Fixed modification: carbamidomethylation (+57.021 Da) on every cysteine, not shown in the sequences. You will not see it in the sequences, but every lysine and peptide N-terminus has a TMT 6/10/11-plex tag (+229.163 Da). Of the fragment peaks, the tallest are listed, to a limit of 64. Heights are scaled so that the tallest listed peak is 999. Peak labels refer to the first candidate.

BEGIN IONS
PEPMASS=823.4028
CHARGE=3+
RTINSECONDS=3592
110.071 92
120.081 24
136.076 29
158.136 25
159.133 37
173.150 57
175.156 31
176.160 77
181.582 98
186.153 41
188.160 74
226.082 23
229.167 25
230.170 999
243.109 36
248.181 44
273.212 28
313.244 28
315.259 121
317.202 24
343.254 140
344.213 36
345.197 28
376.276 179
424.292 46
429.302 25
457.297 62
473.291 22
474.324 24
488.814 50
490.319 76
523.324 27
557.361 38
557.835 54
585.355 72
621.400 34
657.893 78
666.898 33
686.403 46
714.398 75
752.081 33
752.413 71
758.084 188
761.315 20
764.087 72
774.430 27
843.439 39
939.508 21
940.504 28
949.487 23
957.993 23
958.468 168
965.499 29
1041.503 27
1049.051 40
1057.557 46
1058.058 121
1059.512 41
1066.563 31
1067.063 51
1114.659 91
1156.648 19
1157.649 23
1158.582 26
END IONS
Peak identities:
376.276	y1 +K
490.319	y2 +N
424.292	y3^2 +K
488.814	y4^2 +E
343.254	b1 +I
457.297	b2 +N
585.355	b3 +Q
714.398	b4 +E
843.439	b5 +E
958.468	b6 +D
1059.512	b7 +T
1158.582	b8 +V
473.291	y2-NH3
523.324	y5-H3PO4^2
1041.503	b7-H2O
315.259	a1
429.302	a2
557.361	a3
686.403	a4
230.170	whole tag
Possible identities:
- INQEEDTVS(+79.97)S(+79.97)EKNK, near certain
Molecular formula: C89[13C]12H171N22[15N]3O41P2
Mass error: +0.5 ppm
Order not shown by the fragments: none

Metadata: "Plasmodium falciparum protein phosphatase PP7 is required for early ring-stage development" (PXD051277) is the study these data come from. In terms of species, the sample is from Plasmodium falciparum 3D7. The sample: strain: 3D7 DiCre PP7-HA:loxP; material: schizonts (saponin-lysed parasite pellet); medium: RPMI 1640 with Albumax II in human erythrocytes; extract: SMOAC phosphopeptide enrichment, basic reversed-phase fractionation; tmt channels: vehicle (DMSO) vs rapamycin-induced PP7 disruption, 5 each; fraction: fraction 4. Digestion of the proteins employed trypsin. The mass spectrometer used was Orbitrap Eclipse, with HCD as the fragmentation method.